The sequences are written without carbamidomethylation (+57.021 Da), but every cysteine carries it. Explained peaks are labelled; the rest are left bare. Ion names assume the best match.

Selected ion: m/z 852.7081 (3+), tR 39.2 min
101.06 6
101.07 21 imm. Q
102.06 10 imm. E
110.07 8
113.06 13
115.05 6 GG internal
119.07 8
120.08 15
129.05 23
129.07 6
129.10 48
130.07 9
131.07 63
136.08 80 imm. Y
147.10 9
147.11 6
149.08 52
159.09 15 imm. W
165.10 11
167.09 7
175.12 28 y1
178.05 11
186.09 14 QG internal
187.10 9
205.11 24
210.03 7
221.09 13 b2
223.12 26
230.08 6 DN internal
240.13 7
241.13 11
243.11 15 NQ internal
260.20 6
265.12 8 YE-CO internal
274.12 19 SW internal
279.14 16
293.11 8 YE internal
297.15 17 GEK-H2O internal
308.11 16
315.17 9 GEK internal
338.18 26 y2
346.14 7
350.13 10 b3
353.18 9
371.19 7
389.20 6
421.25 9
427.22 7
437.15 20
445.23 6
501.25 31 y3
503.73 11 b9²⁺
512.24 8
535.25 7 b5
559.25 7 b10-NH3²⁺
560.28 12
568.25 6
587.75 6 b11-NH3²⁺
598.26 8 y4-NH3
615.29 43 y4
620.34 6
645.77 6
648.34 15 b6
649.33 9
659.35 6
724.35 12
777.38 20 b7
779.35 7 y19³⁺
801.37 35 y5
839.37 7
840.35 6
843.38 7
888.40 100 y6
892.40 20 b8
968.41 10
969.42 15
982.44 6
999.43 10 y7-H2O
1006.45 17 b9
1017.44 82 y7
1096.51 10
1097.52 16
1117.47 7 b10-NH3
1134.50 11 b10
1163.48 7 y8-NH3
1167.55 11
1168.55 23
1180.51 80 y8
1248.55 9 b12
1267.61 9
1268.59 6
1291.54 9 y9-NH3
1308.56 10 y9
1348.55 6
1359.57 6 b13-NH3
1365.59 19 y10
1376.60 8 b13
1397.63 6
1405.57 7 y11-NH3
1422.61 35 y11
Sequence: YGEKGLEDNQGGQYESWNYYR (high, 99%)
Molecular formula: C113H154N30O39; Theoretical neutral mass: 2555.0989 Da; Precursor error: +1.4 ppm; Intensity explained: 57%; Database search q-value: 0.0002; Taxon: Homo sapiens; Measured neutral mass: 2555.102 Da

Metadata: The biological source of the sample is Homo sapiens. The sample: material: cultured cells incubated with human plasma; treatment: human plasma and biotin (TurboID proximity labeling); extract: streptavidin pull-down of biotinylated proteins. Digestion: trypsin. Fragmentation by HCD; spectra measured on Q Exactive.